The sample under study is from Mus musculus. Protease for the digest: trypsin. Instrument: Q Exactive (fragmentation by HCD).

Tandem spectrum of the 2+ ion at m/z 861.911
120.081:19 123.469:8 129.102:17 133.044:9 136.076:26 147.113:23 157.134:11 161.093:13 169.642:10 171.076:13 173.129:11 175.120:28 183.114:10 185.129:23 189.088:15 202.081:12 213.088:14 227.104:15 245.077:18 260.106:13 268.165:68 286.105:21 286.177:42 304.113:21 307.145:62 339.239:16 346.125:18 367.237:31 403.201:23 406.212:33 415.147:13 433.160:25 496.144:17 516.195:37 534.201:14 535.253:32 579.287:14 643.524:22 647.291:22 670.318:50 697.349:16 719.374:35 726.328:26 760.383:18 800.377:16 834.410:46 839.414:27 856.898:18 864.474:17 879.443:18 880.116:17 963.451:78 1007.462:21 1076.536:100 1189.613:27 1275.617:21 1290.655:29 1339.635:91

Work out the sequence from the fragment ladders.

The precursor ion (m/z 861.911, charge 2+) has a neutral mass of 1721.807 Da.

The y ladder begins at 19.018 (water plus a proton) and is read from the C-terminus:
y1 147.113: +128.095 = K
y2 307.145: +160.032 = C(+57.02)
y3 406.212: +99.067 = V
y4 535.253: +129.041 = E
y6 719.374: +184.121 = a gap consistent with A + L/I
y7 834.410: +115.036 = D
y8 963.451: +129.041 = E
y9 1076.536: +113.085 = L/I
y10 1189.613: +113.077 = L/I
y11 1290.655: +101.042 = T
MH+ exceeds the last y ion by 432.16, corresponding to a stretch that the mass alone does not identify

b series from the N-terminal end, starting value H+ (1.007):
b2 189.088: +188.081 = a gap consistent with G + M, or S + T
b3 304.113: +115.025 = D
b4 433.160: +129.047 = E
b5 534.201: +101.041 = T
b6 647.291: +113.090 = L/I
b7 760.383: +113.092 = L/I

Result: [gap 188.081]DETLLED[gap 184.121]EVC(+57.02)K, incomplete where a mass is shown. L = Leu or Ile.

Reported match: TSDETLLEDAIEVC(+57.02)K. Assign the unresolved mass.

- TS: calculated 188.080, observed 188.081
- AI: calculated 184.121, observed 184.121
Its calculated mass is 1721.803 Da, and the precursor gives 1721.807.

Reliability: 99%
Ion assignments:
- y1, 147.113
- y2, 307.145
- y3, 406.212
- y4, 535.253
- y6, 719.374
- y7, 834.410
- y8, 963.451
- y9, 1076.536
- y10, 1189.613
- y11, 1290.655
- b2, 189.088
- b3, 304.113
- b4, 433.160
- b5, 534.201
- b6, 647.291
- b7, 760.383
- y1-H2O, 129.102
- b2-H2O, 171.076
- b3-H2O, 286.105
- b4-H2O, 415.147
- b5-H2O, 516.195
- a2, 161.093
- internal AI-CO, 157.134
- internal AI, 185.129
- internal DE, 245.077
- internal VC(+57.02), 260.106
- internal DET, 346.125
- C(cam) immonium, 133.044